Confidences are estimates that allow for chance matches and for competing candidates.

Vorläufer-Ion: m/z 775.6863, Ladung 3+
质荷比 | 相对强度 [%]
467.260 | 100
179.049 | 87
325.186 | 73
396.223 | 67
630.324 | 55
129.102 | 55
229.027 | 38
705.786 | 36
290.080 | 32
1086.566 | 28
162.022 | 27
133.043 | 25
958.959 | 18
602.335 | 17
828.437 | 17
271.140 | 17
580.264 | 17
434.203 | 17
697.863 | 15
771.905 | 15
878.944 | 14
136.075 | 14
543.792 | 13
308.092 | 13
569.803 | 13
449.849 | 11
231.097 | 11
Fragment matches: 179.05 -> y1 | 290.08 -> y2-H2O | 1086.57 -> b10 | 133.04 -> immonium C(cam) | 958.96 -> b17(2+) | 828.44 -> b15(2+) | 697.86 -> b13(2+) | 878.94 -> b16(2+) | 543.79 -> b10(2+) | 308.09 -> y2
Likeliest peptide: KTELNIGSKDPPNFNTC(+57.02)TEC(+57.02)
Probability correct: 90%
Modified residues: carbamidomethylation on C17 and carbamidomethylation on C20 | Error: -1.8 ppm | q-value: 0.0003 | Order not shown by the fragments: K1-D10, P11-N13, F14-N15

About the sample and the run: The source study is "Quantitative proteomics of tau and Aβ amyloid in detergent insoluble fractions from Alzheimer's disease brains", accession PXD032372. The sample originates from Homo sapiens. Sample details: material: frontal cortex; clinical group: Alzheimer's disease. Enzymatic digestion was performed using Lys-N. Fragmentation by HCD; spectra measured on Orbitrap Eclipse.